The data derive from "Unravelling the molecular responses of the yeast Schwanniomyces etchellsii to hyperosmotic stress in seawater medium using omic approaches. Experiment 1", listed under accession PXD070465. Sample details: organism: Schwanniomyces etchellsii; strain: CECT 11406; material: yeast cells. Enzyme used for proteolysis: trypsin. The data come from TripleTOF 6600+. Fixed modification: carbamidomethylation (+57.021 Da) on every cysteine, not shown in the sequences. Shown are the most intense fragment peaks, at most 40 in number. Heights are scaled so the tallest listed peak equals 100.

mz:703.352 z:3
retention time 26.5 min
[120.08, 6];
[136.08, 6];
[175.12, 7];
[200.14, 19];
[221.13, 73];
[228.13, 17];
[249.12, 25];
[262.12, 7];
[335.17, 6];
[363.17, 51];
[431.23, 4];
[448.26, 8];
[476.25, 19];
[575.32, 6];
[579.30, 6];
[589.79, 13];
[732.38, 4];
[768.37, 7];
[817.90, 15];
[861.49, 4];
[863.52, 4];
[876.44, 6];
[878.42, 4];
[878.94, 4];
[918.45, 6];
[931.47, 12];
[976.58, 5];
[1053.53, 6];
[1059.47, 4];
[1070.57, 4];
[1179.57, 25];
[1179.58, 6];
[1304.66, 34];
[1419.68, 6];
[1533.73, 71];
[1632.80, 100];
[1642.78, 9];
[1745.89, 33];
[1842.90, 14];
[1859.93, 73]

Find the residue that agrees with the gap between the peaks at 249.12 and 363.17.
The spacing comes out at 114.05. That corresponds to asparagine (N), residue mass 114.04.

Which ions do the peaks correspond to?
| m/z | ion |
|---|---|
| 175.12 | y1 +R |
| 1070.57 | y9 |
| 579.30 | y10++ +S |
| 1304.66 | y11 +F |
| 1419.68 | y12 +D |
| 1533.73 | y13 +N |
| 1632.80 | y14 +V |
| 1745.89 | y15 +I |
| 1859.93 | y16 +N |
| 249.12 | b2 +TF |
| 363.17 | b3 +N |
| 476.25 | b4 +I |
| 575.32 | b5 +V |
| 1053.53 | y9-NH3 |
| 1842.90 | y16-NH3 |
| 221.13 | a2 |
| 335.17 | a3 |
| 448.26 | a4 |
| 228.13 | int NI |
| 120.08 | imm(F) |

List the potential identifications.
TFNIVNDFSPEEEAAIRR
How sure: 0.99

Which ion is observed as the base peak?
m/z 1632.80, ion y14, the last 14 residues (VNDFSPEEEAAIRR), charge 1+.

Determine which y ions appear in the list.
y1, y9, y10, y11, y12, y13, y14, y15 and y16.